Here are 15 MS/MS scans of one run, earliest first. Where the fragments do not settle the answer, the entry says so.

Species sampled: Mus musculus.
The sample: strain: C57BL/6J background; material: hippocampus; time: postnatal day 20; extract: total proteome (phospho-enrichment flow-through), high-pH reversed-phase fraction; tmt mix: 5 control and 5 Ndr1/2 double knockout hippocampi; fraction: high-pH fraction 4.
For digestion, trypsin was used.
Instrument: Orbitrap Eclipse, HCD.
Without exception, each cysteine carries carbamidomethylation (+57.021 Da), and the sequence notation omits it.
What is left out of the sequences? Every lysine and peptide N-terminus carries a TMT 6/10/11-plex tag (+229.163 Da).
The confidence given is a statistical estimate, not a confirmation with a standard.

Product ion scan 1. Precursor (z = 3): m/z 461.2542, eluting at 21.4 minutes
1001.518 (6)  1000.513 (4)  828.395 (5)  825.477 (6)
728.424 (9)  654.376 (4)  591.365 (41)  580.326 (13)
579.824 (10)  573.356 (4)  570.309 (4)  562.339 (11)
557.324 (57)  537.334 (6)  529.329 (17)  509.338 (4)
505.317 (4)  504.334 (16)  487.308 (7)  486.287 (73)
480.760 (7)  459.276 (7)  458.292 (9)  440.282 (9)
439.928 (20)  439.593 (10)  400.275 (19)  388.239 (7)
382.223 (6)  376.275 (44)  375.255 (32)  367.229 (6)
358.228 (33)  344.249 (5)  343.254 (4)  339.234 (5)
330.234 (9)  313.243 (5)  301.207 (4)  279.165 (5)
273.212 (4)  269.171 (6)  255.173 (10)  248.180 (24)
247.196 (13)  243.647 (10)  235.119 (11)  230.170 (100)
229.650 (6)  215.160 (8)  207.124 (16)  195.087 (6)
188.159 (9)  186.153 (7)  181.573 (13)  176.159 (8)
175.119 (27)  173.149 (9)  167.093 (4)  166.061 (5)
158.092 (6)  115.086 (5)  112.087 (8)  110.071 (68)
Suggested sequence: LGHEEQQRR [0.35]
Annotation:
175.119: y1 +R
459.276: y3 +QR
343.254: b1 +L
400.275: b2 +G
537.334: b3 +H
269.171: b3++
158.092: y1-NH3
570.309: y4-NH3
828.395: y6-NH3
509.338: a3
110.071: imm. H
112.087: imm. R-NH3
230.170: cleaved tag

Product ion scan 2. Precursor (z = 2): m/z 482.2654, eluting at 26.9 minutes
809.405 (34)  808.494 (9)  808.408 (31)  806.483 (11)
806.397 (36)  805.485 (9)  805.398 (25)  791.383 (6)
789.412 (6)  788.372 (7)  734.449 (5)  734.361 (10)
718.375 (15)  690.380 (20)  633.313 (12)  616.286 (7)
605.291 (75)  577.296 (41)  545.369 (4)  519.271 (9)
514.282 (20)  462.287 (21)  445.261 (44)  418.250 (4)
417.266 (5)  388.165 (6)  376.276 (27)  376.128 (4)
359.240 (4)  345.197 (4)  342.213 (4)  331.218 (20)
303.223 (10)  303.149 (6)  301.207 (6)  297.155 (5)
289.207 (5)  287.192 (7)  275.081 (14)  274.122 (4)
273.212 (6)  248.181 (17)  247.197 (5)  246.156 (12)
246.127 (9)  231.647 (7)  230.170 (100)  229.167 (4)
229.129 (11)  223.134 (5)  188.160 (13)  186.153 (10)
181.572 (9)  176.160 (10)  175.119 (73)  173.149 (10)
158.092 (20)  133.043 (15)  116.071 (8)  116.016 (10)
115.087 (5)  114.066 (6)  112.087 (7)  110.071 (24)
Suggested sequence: ASGCLAR [0.55]
Annotation:
175.119: y1 +R
246.156: y2 +A
359.240: y3 +L
519.271: y4 +C
301.207: b1 +A
445.261: b3 +SG
605.291: b4 +C
718.375: b5 +L
789.412: b6 +A
158.092: y1-NH3
229.129: y2-NH3
342.213: y3-NH3
273.212: a1
417.266: a3
577.296: a4
690.380: a5
112.087: imm. R-NH3
133.043: imm. C(cam)
230.170: cleaved tag

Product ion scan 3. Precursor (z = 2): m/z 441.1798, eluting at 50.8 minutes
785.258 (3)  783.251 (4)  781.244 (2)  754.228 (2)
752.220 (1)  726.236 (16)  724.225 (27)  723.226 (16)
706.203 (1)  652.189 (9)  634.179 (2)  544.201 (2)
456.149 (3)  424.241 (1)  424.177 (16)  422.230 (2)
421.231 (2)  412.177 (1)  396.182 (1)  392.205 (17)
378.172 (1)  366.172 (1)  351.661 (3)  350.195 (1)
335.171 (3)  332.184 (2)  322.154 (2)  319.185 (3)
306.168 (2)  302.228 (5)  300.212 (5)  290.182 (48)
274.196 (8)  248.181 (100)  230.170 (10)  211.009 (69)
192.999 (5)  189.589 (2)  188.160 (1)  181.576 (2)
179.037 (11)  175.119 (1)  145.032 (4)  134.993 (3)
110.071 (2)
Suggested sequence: no confident match

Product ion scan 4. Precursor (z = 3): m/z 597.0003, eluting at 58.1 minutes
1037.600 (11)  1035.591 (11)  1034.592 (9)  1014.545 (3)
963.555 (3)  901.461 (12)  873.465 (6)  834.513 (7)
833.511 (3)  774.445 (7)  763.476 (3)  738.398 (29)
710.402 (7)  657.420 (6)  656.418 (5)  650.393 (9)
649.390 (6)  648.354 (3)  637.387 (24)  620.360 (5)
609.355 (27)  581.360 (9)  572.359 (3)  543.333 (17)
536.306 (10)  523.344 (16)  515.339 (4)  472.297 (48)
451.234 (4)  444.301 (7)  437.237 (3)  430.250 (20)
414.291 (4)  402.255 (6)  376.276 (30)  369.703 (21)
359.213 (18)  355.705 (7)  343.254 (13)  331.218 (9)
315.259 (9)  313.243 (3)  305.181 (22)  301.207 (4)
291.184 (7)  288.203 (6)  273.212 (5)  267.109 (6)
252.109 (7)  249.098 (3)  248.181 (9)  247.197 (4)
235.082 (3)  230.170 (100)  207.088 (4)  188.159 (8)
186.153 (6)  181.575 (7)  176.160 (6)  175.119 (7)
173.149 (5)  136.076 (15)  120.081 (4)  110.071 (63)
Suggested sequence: none found

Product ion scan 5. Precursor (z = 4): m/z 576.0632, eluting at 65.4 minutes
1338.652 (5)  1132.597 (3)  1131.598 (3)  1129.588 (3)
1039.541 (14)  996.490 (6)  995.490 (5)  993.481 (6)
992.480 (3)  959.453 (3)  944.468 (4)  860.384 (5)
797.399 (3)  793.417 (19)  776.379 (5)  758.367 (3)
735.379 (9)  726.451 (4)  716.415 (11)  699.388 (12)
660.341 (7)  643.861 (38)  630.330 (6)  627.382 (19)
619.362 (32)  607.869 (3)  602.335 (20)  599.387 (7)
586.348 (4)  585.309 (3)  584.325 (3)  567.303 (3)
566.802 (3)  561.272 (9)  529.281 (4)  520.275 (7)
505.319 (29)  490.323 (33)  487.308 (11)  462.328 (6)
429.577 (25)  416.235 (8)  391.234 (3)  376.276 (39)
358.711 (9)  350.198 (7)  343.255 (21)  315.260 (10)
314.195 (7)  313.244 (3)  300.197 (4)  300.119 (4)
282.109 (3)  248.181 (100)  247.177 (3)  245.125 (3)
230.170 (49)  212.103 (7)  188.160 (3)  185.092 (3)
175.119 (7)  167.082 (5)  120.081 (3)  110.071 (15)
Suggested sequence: unknown

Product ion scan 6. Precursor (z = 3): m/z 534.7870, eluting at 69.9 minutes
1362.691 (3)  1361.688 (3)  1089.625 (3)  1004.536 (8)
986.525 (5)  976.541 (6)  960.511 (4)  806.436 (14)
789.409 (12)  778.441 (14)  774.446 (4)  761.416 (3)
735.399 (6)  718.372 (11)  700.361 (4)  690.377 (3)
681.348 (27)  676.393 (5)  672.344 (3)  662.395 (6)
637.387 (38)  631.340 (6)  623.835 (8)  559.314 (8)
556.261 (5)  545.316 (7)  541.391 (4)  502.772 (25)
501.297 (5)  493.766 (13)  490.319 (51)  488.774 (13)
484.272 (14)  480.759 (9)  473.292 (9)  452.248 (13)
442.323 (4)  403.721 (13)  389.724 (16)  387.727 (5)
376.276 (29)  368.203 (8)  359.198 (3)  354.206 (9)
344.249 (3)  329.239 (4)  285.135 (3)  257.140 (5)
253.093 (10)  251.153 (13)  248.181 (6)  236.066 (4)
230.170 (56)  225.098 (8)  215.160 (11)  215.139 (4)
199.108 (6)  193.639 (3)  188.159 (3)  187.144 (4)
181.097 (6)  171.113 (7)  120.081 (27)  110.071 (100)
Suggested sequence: none found
Part of the spectrum fits: RDFSAPTLEDHFNK, 4+, precursor 534.54. Ions: y1 376.276, y2 490.319, b2 501.297, y3 637.387, b4 735.399, y4 774.446, b5 806.436, b7 1004.536, b10 1361.688

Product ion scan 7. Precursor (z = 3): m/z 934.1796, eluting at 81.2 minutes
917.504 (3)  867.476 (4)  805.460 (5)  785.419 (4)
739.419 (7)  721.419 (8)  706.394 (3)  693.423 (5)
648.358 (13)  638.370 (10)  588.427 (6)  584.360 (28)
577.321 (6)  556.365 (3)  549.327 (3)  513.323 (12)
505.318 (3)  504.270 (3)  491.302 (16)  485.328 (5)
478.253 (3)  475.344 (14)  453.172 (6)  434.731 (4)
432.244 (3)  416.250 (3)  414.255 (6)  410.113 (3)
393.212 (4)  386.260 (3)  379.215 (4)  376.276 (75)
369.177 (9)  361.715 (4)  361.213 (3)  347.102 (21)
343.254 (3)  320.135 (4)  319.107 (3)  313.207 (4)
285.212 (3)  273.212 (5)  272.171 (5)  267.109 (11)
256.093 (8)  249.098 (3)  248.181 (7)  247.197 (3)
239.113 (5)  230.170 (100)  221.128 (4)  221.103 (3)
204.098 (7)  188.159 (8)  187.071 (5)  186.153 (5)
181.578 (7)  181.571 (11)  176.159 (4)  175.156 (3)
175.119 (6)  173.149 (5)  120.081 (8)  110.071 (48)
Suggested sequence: unassigned

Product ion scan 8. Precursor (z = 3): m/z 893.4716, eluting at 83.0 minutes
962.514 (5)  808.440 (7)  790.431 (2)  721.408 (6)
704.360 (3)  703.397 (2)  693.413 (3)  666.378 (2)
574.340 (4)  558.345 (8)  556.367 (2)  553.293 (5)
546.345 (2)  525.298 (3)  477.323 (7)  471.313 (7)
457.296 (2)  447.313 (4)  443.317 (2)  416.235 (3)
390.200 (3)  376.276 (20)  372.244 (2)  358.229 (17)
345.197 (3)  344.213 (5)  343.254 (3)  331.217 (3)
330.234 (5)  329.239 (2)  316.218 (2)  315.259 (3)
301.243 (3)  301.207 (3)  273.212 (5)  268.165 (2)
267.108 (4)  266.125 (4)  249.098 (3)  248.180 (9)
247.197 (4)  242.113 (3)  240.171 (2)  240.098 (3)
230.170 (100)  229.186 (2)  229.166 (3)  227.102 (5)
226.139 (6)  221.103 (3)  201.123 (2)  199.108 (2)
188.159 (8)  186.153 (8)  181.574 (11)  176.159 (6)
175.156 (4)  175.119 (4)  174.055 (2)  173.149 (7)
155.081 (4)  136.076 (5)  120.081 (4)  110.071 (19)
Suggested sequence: no reliable match

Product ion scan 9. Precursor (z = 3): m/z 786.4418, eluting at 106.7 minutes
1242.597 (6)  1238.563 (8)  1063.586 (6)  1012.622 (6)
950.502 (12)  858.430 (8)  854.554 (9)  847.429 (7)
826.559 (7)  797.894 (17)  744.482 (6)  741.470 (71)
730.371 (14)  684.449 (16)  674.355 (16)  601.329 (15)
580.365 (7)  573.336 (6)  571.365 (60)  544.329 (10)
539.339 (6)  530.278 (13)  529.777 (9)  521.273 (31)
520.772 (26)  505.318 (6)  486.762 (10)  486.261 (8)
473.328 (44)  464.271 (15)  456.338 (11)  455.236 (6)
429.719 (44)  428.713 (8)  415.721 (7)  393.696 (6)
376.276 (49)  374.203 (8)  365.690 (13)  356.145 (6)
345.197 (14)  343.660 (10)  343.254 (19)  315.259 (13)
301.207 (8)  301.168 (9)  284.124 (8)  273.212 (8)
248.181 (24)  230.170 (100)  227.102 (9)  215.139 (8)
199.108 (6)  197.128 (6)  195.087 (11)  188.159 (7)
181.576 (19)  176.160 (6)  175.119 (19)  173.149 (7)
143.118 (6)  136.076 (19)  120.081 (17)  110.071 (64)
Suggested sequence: DVTELYLEGNHLTAVPK [0.80]
Annotation:
376.276: y1 +K
473.328: y2 +P
744.482: y5 +TAV
345.197: b1 +D
674.355: b4 +VTE
950.502: b6 +LY
1063.586: b7 +L
110.071: imm. H
136.076: imm. Y
230.170: cleaved tag

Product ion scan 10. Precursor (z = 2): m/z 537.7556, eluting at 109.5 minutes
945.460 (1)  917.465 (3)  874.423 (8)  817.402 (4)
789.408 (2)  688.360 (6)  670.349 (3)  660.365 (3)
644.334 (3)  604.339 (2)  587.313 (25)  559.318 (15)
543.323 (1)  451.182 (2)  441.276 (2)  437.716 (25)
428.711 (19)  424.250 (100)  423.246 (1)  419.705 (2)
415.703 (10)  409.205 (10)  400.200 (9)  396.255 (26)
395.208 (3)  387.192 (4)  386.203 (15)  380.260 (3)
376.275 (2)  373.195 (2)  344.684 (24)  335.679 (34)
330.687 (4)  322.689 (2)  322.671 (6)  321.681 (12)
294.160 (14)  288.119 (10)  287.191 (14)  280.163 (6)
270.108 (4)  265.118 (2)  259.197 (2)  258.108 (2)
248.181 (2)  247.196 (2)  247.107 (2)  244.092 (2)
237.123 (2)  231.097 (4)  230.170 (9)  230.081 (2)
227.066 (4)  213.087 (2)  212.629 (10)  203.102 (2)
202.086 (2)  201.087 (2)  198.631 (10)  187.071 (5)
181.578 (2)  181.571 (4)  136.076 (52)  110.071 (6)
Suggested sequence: unassigned

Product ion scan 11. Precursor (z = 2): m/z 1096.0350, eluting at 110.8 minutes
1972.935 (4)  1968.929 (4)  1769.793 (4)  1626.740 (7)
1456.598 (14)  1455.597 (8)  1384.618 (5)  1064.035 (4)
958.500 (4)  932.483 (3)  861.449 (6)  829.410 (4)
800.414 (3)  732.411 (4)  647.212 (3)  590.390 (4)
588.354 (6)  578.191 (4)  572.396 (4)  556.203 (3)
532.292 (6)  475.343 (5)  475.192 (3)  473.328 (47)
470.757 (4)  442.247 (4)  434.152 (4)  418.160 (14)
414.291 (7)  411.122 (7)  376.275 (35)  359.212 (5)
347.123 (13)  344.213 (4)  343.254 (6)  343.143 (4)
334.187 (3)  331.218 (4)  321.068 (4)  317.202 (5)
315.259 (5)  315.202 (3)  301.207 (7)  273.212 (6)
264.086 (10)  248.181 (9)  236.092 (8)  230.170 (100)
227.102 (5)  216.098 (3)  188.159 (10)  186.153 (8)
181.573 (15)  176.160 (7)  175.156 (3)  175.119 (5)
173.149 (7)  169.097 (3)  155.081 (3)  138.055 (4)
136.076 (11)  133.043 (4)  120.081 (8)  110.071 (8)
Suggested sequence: no peptide assigned

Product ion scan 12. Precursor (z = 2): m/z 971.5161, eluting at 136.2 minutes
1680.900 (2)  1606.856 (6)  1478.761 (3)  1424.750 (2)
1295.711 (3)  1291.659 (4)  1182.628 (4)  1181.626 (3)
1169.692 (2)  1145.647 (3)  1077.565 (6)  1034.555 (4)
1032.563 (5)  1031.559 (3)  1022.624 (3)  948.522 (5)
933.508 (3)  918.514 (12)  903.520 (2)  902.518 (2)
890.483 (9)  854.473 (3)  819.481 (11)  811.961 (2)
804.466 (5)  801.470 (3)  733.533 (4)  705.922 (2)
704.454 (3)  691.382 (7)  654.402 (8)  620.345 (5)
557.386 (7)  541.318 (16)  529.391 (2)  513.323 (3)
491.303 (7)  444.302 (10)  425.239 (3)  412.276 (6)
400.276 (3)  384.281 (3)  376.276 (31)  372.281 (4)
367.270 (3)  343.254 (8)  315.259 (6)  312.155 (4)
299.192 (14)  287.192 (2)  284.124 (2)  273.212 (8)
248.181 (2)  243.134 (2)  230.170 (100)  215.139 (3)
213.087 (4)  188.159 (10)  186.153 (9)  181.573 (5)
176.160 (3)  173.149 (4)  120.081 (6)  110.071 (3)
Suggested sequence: no confident match

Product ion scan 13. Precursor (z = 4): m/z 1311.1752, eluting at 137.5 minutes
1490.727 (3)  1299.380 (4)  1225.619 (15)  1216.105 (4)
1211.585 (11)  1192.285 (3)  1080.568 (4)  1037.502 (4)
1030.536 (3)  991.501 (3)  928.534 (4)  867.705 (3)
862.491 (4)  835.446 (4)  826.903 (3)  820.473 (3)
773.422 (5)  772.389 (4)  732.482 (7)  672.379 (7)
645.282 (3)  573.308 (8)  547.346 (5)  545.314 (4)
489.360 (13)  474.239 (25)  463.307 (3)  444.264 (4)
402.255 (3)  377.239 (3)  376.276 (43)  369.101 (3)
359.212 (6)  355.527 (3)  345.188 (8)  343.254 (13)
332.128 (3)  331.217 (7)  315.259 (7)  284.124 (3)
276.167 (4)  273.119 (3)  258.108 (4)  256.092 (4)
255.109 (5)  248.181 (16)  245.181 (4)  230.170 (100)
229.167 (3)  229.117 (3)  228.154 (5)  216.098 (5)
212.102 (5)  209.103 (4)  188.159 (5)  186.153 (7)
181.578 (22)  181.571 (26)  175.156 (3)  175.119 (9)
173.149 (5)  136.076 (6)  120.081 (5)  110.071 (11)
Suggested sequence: none found

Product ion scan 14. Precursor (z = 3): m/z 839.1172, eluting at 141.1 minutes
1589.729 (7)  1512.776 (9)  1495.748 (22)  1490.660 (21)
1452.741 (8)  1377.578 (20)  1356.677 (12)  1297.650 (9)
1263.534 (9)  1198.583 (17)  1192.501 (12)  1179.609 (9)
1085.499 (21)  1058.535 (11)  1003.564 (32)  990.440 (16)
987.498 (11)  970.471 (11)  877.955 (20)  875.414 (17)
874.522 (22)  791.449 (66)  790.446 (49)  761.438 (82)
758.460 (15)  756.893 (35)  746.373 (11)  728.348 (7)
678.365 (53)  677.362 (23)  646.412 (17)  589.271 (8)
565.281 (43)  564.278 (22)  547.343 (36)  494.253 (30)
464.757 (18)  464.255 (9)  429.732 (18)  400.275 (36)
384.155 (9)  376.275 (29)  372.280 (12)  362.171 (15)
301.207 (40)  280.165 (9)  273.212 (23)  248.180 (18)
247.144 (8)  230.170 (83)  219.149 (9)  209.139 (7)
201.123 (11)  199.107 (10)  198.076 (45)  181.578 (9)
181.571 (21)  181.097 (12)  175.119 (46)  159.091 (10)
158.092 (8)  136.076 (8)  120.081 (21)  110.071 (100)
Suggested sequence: ALLDRGESPYYM(ox)LNRDK [0.30]
Annotation:
376.275: y1 +K
761.438: y4 +NRD
874.522: y5 +L
301.207: b1 +A
877.955: b13++
1003.564: y6-H2O
273.212: a1
136.076: imm. Y
230.170: cleaved tag
Further peaks fit a co-eluting peptide: YGDILHVINASDDEWWQAR, 3+, precursor 839.75. Ions: y1 175.119, b3 565.281, b4 678.365, y5 746.373, b5 791.449, y6 875.414, y7 990.440, y9 1192.501, y10 1263.534, y11 1377.578, y12 1490.660, y13 1589.729

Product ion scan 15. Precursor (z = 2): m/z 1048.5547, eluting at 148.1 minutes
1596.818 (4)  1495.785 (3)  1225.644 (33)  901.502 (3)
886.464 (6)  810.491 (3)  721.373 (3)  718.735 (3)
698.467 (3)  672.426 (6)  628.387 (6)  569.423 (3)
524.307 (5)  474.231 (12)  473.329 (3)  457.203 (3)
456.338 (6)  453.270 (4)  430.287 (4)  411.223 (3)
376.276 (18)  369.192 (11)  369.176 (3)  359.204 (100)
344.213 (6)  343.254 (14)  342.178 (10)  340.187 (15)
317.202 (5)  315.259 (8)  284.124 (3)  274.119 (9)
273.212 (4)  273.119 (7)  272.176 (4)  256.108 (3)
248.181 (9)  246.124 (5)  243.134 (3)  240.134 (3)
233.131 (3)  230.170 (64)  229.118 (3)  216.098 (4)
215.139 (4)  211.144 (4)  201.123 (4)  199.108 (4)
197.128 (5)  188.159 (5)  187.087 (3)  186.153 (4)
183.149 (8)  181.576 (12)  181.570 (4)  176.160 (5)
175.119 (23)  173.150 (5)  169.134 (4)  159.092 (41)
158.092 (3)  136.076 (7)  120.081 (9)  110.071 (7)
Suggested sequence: none found